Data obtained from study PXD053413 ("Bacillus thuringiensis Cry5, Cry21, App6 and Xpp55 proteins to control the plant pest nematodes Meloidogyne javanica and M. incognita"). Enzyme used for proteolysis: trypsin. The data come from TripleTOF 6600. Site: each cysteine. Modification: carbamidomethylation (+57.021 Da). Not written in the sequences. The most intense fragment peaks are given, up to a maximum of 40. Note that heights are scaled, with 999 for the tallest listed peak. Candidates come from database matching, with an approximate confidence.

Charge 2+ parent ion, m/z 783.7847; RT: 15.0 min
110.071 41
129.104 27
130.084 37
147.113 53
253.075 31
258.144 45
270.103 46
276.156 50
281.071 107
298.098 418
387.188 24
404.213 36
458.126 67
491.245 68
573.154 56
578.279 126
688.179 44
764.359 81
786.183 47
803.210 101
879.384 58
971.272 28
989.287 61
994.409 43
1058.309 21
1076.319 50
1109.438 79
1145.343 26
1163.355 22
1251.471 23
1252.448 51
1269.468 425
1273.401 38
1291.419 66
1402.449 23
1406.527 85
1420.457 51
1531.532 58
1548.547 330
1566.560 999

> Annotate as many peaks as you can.
1566.560,precursor
1269.468,y10
298.098,b2
578.279,y5
803.210,b6
1406.527,y11
764.359,y6
1109.438,y9
491.245,y4
458.126,b3
1291.419,b10
989.287,b7
879.384,y7
573.154,b4
147.113,y1
1252.448,y10-NH3
1420.457,b11
1076.319,b8
276.156,y2
270.103,a2
258.144,y2-H2O
688.179,b5
994.409,y8
110.071,imm(H)
1273.401,b10-H2O
404.213,y3
971.272,b7-H2O
1145.343,b9-H2O
387.188,y3-NH3
1251.471,y10-H2O
1402.449,b11-H2O
1163.355,b9
1058.309,b8-H2O

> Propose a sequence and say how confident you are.
CHCDDDWSSQEK
Est. probability: 99%

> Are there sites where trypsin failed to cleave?
It has none.